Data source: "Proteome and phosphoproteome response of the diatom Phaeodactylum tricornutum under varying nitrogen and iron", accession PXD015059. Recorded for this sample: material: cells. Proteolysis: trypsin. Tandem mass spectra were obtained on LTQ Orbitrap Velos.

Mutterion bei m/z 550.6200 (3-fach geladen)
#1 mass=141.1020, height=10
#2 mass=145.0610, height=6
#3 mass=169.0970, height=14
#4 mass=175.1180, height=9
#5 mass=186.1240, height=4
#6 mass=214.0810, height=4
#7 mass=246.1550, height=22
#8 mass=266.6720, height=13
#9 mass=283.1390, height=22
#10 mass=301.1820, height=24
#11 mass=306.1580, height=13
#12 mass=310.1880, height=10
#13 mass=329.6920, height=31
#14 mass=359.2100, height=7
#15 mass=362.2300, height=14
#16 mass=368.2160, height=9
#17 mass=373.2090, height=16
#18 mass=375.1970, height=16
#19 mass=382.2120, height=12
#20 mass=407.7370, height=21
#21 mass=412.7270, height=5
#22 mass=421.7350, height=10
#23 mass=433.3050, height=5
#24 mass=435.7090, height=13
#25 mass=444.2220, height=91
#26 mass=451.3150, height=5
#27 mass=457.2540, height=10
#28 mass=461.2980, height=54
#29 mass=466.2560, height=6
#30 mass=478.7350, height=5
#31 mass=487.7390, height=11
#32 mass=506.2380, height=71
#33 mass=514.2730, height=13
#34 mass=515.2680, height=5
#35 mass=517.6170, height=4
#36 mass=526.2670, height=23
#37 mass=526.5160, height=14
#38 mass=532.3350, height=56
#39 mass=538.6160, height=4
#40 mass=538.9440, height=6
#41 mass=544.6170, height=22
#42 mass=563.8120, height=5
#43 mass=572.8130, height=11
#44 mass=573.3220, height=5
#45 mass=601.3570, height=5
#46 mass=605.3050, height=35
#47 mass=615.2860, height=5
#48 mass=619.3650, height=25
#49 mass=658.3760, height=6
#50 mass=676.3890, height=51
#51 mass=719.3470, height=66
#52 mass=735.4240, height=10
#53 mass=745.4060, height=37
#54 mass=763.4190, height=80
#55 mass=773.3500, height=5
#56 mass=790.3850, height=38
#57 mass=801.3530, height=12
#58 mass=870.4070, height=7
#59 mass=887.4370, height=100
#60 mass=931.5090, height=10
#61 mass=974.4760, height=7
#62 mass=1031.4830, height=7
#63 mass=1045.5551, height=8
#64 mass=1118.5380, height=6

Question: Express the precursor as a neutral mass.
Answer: It is 1648.838 Da, since (m/z − 1.00728) × 3 gives that value.

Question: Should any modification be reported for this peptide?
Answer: Yes, as follows: an iTRAQ 8-plex tag on the N-terminus.

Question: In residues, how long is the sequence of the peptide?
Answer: A total of 14 residues.

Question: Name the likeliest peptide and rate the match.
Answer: (itraq8)-GVASGSPANVMEAR 0.99

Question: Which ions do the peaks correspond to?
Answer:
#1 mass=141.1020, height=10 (int PA-CO)
#2 mass=145.0610, height=6 (int SG)
#3 mass=169.0970, height=14 (int PA)
#4 mass=175.1180, height=9 (y1)
#5 mass=186.1240, height=4 (?)
#6 mass=214.0810, height=4 (?)
#7 mass=246.1550, height=22 (y2)
#8 mass=266.6720, height=13 (?)
#9 mass=283.1390, height=22 (int PAN)
#10 mass=301.1820, height=24 (?)
#11 mass=306.1580, height=13 (?)
#12 mass=310.1880, height=10 (?)
#13 mass=329.6920, height=31 (?)
#14 mass=359.2100, height=7 (?)
#15 mass=362.2300, height=14 (b1)
#16 mass=368.2160, height=9 (?)
#17 mass=373.2090, height=16 (?)
#18 mass=375.1970, height=16 (y3)
#19 mass=382.2120, height=12 (?)
#20 mass=407.7370, height=21 (?)
#21 mass=412.7270, height=5 (?)
#22 mass=421.7350, height=10 (?)
#23 mass=433.3050, height=5 (a2)
#24 mass=435.7090, height=13 (y8-NH3^2+)
#25 mass=444.2220, height=91 (y8^2+)
#26 mass=451.3150, height=5 (?)
#27 mass=457.2540, height=10 (?)
#28 mass=461.2980, height=54 (b2)
#29 mass=466.2560, height=6 (?)
#30 mass=478.7350, height=5 (y9-H2O^2+)
#31 mass=487.7390, height=11 (y9^2+)
#32 mass=506.2380, height=71 (y4)
#33 mass=514.2730, height=13 (?)
#34 mass=515.2680, height=5 (?)
#35 mass=517.6170, height=4 (?)
#36 mass=526.2670, height=23 (?)
#37 mass=526.5160, height=14 (?)
#38 mass=532.3350, height=56 (b3)
#39 mass=538.6160, height=4 (?)
#40 mass=538.9440, height=6 (?)
#41 mass=544.6170, height=22 (p-H2O^3+)
#42 mass=563.8120, height=5 (?)
#43 mass=572.8130, height=11 (?)
#44 mass=573.3220, height=5 (?)
#45 mass=601.3570, height=5 (b4-H2O)
#46 mass=605.3050, height=35 (y5)
#47 mass=615.2860, height=5 (?)
#48 mass=619.3650, height=25 (b4)
#49 mass=658.3760, height=6 (b5-H2O)
#50 mass=676.3890, height=51 (b5)
#51 mass=719.3470, height=66 (y6)
#52 mass=735.4240, height=10 (a6)
#53 mass=745.4060, height=37 (b6-H2O)
#54 mass=763.4190, height=80 (b6)
#55 mass=773.3500, height=5 (y7-NH3)
#56 mass=790.3850, height=38 (y7)
#57 mass=801.3530, height=12 (?)
#58 mass=870.4070, height=7 (y8-NH3)
#59 mass=887.4370, height=100 (y8)
#60 mass=931.5090, height=10 (b8)
#61 mass=974.4760, height=7 (y9)
#62 mass=1031.4830, height=7 (y10)
#63 mass=1045.5551, height=8 (b9)
#64 mass=1118.5380, height=6 (?)

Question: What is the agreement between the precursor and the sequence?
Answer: The computed m/z is 550.6243; the error is therefore -7.7 ppm.

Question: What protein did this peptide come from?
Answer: Uncharacterized protein (PHATRDRAFT_50214, B7GDC2), residues 80 to 93; the same sequence is also encoded elsewhere (other genes: 1).